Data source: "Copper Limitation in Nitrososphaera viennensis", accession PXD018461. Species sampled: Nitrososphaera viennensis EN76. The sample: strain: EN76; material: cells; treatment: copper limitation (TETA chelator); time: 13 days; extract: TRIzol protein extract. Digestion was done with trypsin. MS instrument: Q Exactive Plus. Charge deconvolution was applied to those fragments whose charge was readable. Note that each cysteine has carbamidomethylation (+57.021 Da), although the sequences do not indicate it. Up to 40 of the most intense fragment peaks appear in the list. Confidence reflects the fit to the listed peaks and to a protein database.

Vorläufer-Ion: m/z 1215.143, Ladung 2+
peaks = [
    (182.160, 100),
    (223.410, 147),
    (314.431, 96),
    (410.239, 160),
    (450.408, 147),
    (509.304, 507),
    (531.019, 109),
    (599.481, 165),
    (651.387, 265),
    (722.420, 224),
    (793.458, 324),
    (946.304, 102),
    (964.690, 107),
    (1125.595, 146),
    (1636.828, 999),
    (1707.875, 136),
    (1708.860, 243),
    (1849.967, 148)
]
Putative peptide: AAPVAVAAAAPAGGASAPAGGAAPAKEEK (confidence 90%)
Backbone bonds with an ion: 7 of 28
Source protein: Large ribosomal subunit protein P1 (rpl12p, A0A060HQZ0)
Position in protein: 65-93
Organism: Nitrososphaera viennensis
Fragment assignments:
  410.239 b5
  509.304 b6
  651.387 b8
  722.420 b9
  793.458 b10
  1125.595 y12
  1636.828 y19
  1707.875 y20
  1849.967 y22